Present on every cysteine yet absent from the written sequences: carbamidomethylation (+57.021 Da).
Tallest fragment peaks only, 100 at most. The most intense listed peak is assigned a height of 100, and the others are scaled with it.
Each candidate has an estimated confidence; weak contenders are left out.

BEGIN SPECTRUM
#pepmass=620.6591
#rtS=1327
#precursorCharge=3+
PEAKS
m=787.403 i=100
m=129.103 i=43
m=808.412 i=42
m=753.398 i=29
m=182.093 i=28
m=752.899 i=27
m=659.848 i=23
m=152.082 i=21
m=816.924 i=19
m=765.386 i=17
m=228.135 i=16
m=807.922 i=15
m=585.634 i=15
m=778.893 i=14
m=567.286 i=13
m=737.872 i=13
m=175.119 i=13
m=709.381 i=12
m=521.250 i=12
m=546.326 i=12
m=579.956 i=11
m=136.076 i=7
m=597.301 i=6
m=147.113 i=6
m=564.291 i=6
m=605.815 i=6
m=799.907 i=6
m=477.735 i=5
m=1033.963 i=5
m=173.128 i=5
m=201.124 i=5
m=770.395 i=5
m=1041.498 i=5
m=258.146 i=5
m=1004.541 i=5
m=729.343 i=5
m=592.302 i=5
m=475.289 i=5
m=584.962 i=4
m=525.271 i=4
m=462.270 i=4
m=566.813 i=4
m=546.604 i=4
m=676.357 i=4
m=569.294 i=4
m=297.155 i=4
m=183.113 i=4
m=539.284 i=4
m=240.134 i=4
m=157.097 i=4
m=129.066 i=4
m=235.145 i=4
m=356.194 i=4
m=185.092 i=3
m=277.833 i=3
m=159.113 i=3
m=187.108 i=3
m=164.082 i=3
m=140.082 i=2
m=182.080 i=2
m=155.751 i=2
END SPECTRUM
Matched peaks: 129.103 y1-18; 808.412 y15-17^2; 753.398 y14^2 isotope; 752.899 y14^2; 659.848 y12^2; 816.924 y15^2; 228.135 b3; 807.922 y15-18^2; 709.381 y13^2; 546.326 y5; 147.113 y1; 258.146 y2-18; 475.289 y4; 525.271 b6-17; 566.813 y10^2; 129.066 b2; 356.194 b4
Candidate sequences:
  AGVQSVGEKESLEAAKEK 0.99
Mods: none
Elemental formula: C78H134N22O30
Calculated monoisotopic mass: 1858.9636 Da
Precursor error: -4.4 ppm
Explained intensity: 40%
Bonds covered: 9 of 17
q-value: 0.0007
Observed mass: 1858.955 Da
Stretches of unproven order: A1-G2, G7-E8, K9-E13, A15-E17

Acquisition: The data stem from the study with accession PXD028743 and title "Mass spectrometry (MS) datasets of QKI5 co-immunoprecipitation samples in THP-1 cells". The sample derives from Homo sapiens. Co-immunoprecipitation of the RNA-binding protein QKI5 from nuclear lysates of THP-1 monocytic leukemia cells, followed by LC-MS/MS, to identify QKI5-interacting proteins. QKI5 pull-downs are compared with an IgG control pull-down. Sample details: strain: THP-1; material: nuclear lysate; treatment: anti-QKI5 immunoprecipitation. Protein cleavage by trypsin. Precursors were fragmented using HCD; instrument: Q Exactive.